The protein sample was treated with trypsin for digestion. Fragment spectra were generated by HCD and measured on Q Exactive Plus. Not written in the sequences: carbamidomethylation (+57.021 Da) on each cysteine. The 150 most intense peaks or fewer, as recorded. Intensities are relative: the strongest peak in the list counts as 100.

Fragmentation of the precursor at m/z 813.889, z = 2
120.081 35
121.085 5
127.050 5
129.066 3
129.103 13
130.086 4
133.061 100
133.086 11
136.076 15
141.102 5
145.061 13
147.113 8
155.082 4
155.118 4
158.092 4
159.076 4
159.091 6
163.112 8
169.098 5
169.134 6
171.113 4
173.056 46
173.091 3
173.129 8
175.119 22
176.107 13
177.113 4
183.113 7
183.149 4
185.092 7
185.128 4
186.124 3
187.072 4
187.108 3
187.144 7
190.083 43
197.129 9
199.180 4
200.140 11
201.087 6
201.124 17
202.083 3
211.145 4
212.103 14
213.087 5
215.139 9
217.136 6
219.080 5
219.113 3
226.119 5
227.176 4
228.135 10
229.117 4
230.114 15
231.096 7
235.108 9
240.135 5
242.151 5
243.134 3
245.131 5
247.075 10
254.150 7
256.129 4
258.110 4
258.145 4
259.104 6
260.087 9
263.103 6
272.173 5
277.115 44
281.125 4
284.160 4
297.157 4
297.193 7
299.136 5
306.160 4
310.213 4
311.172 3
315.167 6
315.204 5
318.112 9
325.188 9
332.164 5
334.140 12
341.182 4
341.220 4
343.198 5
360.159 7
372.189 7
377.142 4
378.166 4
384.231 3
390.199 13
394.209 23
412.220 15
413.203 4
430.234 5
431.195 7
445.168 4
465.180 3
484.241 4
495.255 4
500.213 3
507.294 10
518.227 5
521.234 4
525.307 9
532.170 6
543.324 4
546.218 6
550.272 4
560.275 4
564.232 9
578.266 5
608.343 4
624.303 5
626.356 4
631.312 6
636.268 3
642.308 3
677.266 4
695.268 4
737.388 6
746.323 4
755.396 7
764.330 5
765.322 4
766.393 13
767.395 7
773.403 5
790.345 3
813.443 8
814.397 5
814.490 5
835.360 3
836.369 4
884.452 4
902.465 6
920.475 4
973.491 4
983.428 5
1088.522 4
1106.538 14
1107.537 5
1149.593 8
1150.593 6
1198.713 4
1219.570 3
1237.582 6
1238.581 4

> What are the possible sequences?
1. AGTLSITEFADMLSGN, confident

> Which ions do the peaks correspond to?
imm. F (120.081), imm. F M+1 (121.085), internal SG-H2O (127.050), b2 (129.066), y1 (133.061), internal SG (145.061), internal GT (159.076), y2-NH3 (173.056), internal LS-CO (173.129), internal LS-H2O (183.113), internal AD (187.072), internal TL-CO (187.144), y2 (190.083), internal TL-H2O (197.129), internal LS (201.124), b3-H2O (212.103), internal TE-H2O (213.087), internal TL (215.139), internal ML-CO (217.136), internal DM-CO (219.080), internal FA (219.113), b3 (230.114), internal TE (231.096), internal LSG-H2O (240.135), internal ML (245.131), internal DM (247.075), internal LSG (258.145), y3-H2O (259.104), y3-NH3 (260.087), y3 (277.115), a4 (315.204), internal ADM (318.112), b4-H2O (325.188), internal MLS (332.164), internal FAD (334.140), b4 (343.198), internal DML (360.159), y4-H2O (372.189), internal TEF (378.166), y4 (390.199), b5-H2O (412.220), b5 (430.234), internal ADML (431.195), internal FADM (465.180), y5 (521.234), b6-H2O (525.307), b7-H2O (626.356), y6 (636.268), b8-H2O (755.396), b8 (773.403), y8-H2O (836.369), b9-H2O (902.465), b9 (920.475), b11-H2O (1088.522), b11 (1106.538), b11 M+1 (1107.537), b12-H2O (1219.570), b12 (1237.582), b12 M+1 (1238.581)

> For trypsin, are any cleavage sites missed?
No missed cleavages.

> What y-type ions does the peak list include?
y1, y2, y3, y4, y5 and y6.

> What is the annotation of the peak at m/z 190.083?
The ion at m/z 190.083 is y2, corresponding to the last 2 residues (GN), charge 1+.

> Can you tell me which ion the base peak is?
m/z 133.061: y1, the last residue (N), charge 1+.